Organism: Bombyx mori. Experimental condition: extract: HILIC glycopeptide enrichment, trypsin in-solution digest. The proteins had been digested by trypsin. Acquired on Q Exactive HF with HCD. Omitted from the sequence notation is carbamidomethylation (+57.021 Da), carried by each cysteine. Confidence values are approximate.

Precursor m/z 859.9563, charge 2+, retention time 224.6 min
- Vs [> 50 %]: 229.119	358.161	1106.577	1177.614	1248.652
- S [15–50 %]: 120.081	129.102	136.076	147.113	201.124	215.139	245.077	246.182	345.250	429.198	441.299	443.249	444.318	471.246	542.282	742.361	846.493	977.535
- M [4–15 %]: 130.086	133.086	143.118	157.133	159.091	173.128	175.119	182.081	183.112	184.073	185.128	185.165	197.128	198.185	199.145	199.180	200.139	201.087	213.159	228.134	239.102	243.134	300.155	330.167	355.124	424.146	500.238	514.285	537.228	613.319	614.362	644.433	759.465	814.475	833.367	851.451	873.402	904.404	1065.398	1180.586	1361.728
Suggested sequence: LDEIAAEMSDSIVVVK [0.99]
Modifications: none | Elemental formula: C74H127N17O27S | Theoretical neutral mass: 1717.8808 Da | Precursor error: +10.0 ppm | Explained intensity: 70% | Bonds covered: 13 of 15 | Source protein: Thioredoxin (778509, A0FDR1) | Protein positions: 42-57 | Species: Bombyx mori | Observed mass: 1717.898 Da | Residues the ladder does not order: L1-D2, S11-I12
Assigned peaks: y1-H2O = 129.102, y1-NH3 = 130.086, y1 = 147.113, int. IA-CO = 157.133, int. IA = 185.128, int. IV-CO = 185.165, int. VV = 199.145, int. AE = 201.087, a2 = 201.124, int. IV = 213.159, int. EI-CO = 215.139, b2 = 229.119, int. EI = 243.134, int. DE = 245.077, y2 = 246.182, a3 = 330.167, y3 = 345.250, b3 = 358.161, int. DEIA = 429.198, a4 = 443.249, y4 = 444.318, b4 = 471.246, a5 = 514.285, b5 = 542.282, b6 = 613.319, y6 = 644.433, b7 = 742.361, y7 = 759.465, y8 = 846.493, b8 = 873.402, y9 = 977.535, y10 = 1106.577, y11 = 1177.614, y12 = 1248.652, y13 = 1361.728